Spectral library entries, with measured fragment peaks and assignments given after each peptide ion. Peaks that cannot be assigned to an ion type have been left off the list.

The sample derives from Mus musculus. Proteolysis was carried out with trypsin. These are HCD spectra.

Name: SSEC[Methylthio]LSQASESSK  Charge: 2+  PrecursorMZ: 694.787
147.0765 79 a2
147.1130 75 y1
157.0609 146 b2-H2O
175.0713 153 b2
199.0714 74 int SE-H2O
217.0813 57 int SE
234.1446 71 y2
279.0467 89 int EC[Methylthio]
286.1032 340 b3-H2O
304.1137 190 b3
321.1770 176 y3
366.0787 47 int SEC[Methylthio]
435.1008 59 b4-H2O
450.2205 70 y4
453.1108 148 b4
537.2514 278 y5
548.1829 40 b5-H2O
608.2883 365 y6
719.3201 108 y7-NH3
736.3469 243 y7
805.3713 62 y8-H2O
806.3581 46 y8-NH3
823.3790 999 y8
936.4619 333 y9
1085.4590 487 y10
1196.4928 40 y11-H2O
1214.5046 140 y11
Confidence in the match: 0.99

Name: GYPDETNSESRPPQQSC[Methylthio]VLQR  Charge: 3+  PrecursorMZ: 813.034
175.1188 104 y1
185.0922 137 int PD-CO
193.0970 477 a2
213.0868 424 int PD
216.0975 27 int TN
221.0917 30 b2
342.1292 307 int PDE
354.1777 51 int PQQ
443.1776 93 int PDET
557.2219 61 int PDETN
601.2935 212 y10(2+)
664.3269 33 y5
679.3435 105 y11(2+)
722.8604 480 y12(2+)
739.6722 654 y19(3+)
751.3599 34 y6
787.3818 365 y13(2+)
830.8984 616 y14(2+)
878.9154 27 y15-H2O(2+)
879.4120 171 y7
887.9191 625 y15(2+)
929.4391 102 y16-H2O(2+)
938.4431 898 y16(2+)
993.9619 115 y17-H2O(2+)
1002.9650 676 y17(2+)
1051.4780 67 y18-H2O(2+)
1051.9694 148 y18-NH3(2+)
1060.4779 776 y18(2+)
1100.4989 81 y19-NH3(2+)
1104.5297 62 y9
1109.0054 641 y19(2+)
1109.5050 999 y19(2+) isotope
1201.5808 224 y10
Confidence in the match: 0.99

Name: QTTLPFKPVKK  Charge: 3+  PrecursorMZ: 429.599
147.1130 253 y1
169.1337 60 int PV-CO
197.1285 80 int PV
212.1031 47 b2-H2O
217.1337 170 int PF-CO
236.1682 82 y4(2+)
245.1286 122 int PF
257.1972 50 y2-H2O
275.2079 158 y2
276.1705 65 int FK
313.1508 76 b3-H2O
325.2235 209 int KPV
373.2236 148 int PFK
422.2762 999 y7(2+)
423.5958 234 precursor-H2O(3+)
426.2348 256 b4-H2O
453.3187 121 y4-H2O
471.3292 594 y4
478.8186 112 y8(2+)
561.8373 55 b10-H2O(2+)
569.3445 68 int PFKPV
570.8420 52 b10(2+)
599.4243 191 y5
670.3566 131 b6-H2O
697.4402 97 int PFKPVK
746.4922 195 y6
843.5455 339 y7
Confidence in the match: 0.99

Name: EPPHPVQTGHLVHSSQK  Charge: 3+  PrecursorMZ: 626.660
147.1127 113 y1
199.1076 174 a2
207.1238 156 int PH-CO
209.0920 105 b2-H2O
212.1027 55 int QT-H2O
227.1024 163 b2
230.1132 94 int QT
235.1189 233 int PH
258.1442 60 y2-NH3
443.2046 192 b4-H2O
449.2350 78 y4
468.2566 62 y8(2+)
518.9435 71 y14(3+)
531.7584 188 b10-H2O(2+)
551.2933 104 y15(3+)
583.6429 197 y16(3+)
586.2956 151 y5
588.3007 95 b11-H2O(2+)
602.8094 54 y11-NH3(2+)
611.3210 62 y11(2+)
620.6555 999 precursor-H2O(3+)
685.3618 182 y6
700.3769 68 y13-H2O(2+)
700.8693 99 y13-NH3(2+)
709.3804 752 y13(2+)
768.9056 68 y14-H2O(2+)
777.9099 103 y14(2+)
798.4468 143 y7
826.4356 244 y15(2+)
857.4268 46 b16-H2O(2+)
925.4493 82 b9-H2O
1417.7484 90 y13
Confidence in the match: 0.99

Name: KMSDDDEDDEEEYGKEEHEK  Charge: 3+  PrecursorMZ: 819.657
245.0771 112 int DE
258.1452 517 y2-H2O
259.0930 128 int EE
260.1437 196 b2
267.1098 136 int EH
276.1558 245 y2
413.2137 154 y3
510.2447 223 y8(2+)
671.3039 493 y5
813.6544 222 precursor-H2O(3+)
813.9848 603 precursor-NH3(3+)
856.4149 873 y7
883.3583 192 y14(2+)
936.3177 129 b8
998.3768 187 y16(2+)
1019.4736 805 y8
1051.3536 502 b9
1091.4033 379 b18(2+)
1099.4148 999 y18(2+)
1155.9330 220 b19(2+)
1164.9324 749 y19(2+)
1180.3949 555 b10
1277.5613 178 y10
1309.4346 256 b11
1438.4835 508 b12
Confidence in the match: 0.99

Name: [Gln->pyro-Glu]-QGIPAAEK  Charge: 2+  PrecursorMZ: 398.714
70.0658 348 Imm-P
84.0450 47 a1
84.0814 146 Imm-K-NH3
86.0970 999 Imm-L/I
101.0715 14 Imm-Q
102.0553 40 Imm-E
129.1025 151 y1-H2O
130.0864 79 y1-NH3
141.1023 41 int PA-CO
147.1128 175 y1
169.0610 37 b2
169.0975 49 int PA
240.1342 65 int PAA
254.1501 148 a3
258.1449 894 y5(2+)
276.1559 59 y2
347.1923 103 y3
369.1773 77 int PAAE
379.1995 13 b4
418.2303 185 y4
515.2827 355 y5
Confidence in the match: 0.99